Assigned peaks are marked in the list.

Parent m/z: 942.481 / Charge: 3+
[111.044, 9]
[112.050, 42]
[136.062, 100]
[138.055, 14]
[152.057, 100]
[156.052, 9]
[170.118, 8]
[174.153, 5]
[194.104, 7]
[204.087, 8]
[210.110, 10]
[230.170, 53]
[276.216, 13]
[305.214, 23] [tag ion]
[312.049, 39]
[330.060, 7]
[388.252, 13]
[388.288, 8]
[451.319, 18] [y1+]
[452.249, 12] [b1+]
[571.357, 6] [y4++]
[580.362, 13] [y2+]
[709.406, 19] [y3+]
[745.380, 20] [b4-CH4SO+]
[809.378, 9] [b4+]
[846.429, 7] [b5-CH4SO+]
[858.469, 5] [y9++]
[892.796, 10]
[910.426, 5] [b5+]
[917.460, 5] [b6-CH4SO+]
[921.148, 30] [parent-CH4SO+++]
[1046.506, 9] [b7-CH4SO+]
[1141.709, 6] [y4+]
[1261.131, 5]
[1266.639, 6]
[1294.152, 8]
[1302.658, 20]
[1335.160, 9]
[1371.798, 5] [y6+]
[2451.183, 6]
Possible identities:
1. (tmtpro)-M(ox)QNDTAENETTEK(tmtpro)EEK(tmtpro) 0.90
Molecular formula: C98[13C]21H196N24[15N]6O45S
Monoisotopic mass: 2824.4218 Da
Intensity explained: 27%
Backbone bonds with an ion: 9 of 15
From protein: Caldesmon (CALD1, Q05682)
Observed mass: 2824.421 Da

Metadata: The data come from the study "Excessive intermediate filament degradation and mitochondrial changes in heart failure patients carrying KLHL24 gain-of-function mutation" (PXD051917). Sampled organism(s): Homo sapiens. Cleaved with trypsin. Instrument used: Orbitrap Exploris 480. Fragmentation used: HCD.